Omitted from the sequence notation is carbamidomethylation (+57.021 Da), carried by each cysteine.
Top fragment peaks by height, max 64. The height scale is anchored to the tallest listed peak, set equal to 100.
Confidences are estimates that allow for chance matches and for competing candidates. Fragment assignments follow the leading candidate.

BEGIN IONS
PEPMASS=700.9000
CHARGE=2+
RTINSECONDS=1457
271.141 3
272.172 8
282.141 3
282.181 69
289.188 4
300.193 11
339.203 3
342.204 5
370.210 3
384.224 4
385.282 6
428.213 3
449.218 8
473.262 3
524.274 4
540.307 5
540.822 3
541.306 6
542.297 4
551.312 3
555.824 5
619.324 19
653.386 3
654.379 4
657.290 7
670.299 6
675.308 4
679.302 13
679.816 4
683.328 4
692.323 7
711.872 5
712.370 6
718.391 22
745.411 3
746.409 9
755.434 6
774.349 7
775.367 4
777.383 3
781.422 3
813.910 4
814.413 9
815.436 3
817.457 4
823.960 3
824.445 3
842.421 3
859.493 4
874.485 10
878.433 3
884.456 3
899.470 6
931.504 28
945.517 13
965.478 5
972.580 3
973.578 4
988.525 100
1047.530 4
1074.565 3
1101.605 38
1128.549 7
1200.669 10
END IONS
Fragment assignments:
289.188 y3 +AAK
449.218 y4 +C
619.324 y6 +GL
718.391 y7 +V
817.457 y8 +V
874.485 y9 +G
931.504 y10 +G
988.525 y11 +G
1101.605 y12 +I
551.312 y12++
1200.669 y13 +V
300.193 b3 +VTV
282.181 b3-H2O
271.141 internal-GGGV
Ranking:
- VTVIGGGVVGLCAAK (99%)
PTMs: only the fixed ones; Formula: C61H109N17O18S; Calculated monoisotopic mass: 1399.7857 Da; Share of listed intensity explained: 57%; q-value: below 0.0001; Precursor neutral mass: 1399.785 Da

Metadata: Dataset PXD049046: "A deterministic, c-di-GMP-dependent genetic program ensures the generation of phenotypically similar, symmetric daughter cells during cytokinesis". The biological source of the sample is Myxococcus xanthus. Sample details: material: cells; treatment: biotin 100 µM and cephalexin 35 µg/ml; time: 4 h; medium: 1% CTT liquid medium; extract: streptavidin enrichment of biotinylated proteins, on-bead tryptic digest. Proteins were digested with trypsin. MS/MS on Orbitrap Exploris 480, fragmentation by HCD.